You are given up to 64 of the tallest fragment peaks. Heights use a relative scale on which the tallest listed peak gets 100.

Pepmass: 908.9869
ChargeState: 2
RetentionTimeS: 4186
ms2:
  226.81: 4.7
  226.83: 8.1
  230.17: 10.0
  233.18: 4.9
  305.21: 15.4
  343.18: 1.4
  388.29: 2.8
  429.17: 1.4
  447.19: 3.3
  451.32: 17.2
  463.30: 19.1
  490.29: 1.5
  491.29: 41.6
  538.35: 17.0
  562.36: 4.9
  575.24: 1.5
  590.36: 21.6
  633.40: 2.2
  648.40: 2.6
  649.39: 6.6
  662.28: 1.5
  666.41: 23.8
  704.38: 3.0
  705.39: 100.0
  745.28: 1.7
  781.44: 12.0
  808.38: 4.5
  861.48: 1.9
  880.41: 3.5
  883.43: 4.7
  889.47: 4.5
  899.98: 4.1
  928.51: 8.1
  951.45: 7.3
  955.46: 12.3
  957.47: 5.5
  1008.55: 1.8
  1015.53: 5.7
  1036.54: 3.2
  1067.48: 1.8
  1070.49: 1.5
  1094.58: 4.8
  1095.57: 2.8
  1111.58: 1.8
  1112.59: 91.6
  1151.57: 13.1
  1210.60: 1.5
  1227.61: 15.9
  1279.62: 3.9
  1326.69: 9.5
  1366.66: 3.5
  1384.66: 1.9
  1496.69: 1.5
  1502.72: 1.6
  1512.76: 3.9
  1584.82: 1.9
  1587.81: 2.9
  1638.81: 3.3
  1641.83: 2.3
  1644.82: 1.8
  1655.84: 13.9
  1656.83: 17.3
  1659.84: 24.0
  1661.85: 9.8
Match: (+304.21)-WVDPSFDQSK(+304.21) 0.99
Mods: a TMTpro tag on the N-terminus and a TMTpro tag on K10
Elemental formula: C71[13C]14H127N15[15N]4O24
Matched intensity: 73%
Observed mass: 1815.959 Da
Annotated peaks: 451.32 [y1], 538.35 [y2], 666.41 [y3], 781.44 [y4], 928.51 [y5], 1015.53 [y6], 1112.59 [y7], 1227.61 [y8], 1326.69 [y9], 491.29 [b1], 590.36 [b2], 705.39 [b3], 889.47 [b5], 1036.54 [b6], 1151.57 [b7], 1279.62 [b8], 1366.66 [b9], 648.40 [y3-18], 649.39 [y3-17], 1094.58 [y7-18], 1095.57 [y7-17], 463.30 [a1], 562.36 [a2], 861.48 [a5], 1008.55 [a6], 899.98 [precursor-18^2], 447.19 [int(DPSF)], 575.24 [int(PSFDQ)], 662.28 [int(PSFDQS)], 305.21 [intact tag]

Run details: The proteins had been digested by trypsin. Data were collected on Orbitrap Fusion Lumos.